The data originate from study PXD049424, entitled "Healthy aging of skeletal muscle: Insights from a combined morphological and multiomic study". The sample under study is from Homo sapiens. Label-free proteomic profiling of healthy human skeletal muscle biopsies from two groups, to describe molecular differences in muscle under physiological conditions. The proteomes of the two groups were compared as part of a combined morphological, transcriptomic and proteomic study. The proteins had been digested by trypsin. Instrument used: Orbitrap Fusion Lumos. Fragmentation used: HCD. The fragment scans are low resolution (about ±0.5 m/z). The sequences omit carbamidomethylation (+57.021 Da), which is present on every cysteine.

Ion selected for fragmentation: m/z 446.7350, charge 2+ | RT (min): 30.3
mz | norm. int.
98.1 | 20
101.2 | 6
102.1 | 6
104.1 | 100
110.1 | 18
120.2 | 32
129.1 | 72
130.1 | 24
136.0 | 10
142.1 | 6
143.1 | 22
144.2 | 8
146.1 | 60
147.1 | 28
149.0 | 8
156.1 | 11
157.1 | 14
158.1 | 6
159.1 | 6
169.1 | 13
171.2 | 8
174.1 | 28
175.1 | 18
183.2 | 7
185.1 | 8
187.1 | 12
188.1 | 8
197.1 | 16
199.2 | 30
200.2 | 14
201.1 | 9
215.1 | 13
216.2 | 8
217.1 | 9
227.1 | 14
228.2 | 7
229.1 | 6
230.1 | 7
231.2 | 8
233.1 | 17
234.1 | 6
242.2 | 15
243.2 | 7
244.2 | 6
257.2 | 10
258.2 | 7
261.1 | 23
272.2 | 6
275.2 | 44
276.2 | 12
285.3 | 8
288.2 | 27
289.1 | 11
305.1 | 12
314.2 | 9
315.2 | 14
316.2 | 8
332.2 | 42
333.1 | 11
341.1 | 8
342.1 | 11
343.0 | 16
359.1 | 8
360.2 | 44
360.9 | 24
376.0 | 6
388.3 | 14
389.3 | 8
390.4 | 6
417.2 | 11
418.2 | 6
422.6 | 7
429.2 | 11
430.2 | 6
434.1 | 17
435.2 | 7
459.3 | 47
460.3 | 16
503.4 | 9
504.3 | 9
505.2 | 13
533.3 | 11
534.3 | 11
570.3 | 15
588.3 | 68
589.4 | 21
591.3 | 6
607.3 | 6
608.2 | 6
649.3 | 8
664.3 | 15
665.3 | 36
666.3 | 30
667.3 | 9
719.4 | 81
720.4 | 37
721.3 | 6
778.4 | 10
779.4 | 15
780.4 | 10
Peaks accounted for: 104.1 -> immonium M, 129.1 -> y1-H2O, 146.1 -> a1, 147.1 -> y1, 174.1 -> b1, 230.1 -> y4^2+, 257.2 -> y2-H2O, 275.2 -> y2, 305.1 -> b2, 360.2 -> y6^2+, 388.3 -> y3, 434.1 -> b3, 459.3 -> y4, 460.3 -> y4 isotope, 505.2 -> b4, 570.3 -> y5-H2O, 588.3 -> y5, 589.4 -> y5 isotope, 719.4 -> y6, 720.4 -> y6 isotope
Sequence: (+42.01)-MMEAIKK (confident)
Theoretical neutral mass: 891.4558 Da
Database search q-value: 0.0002
Taxon: Homo sapiens
Neutral mass: 891.455 Da
Order not fixed by the main ion series: none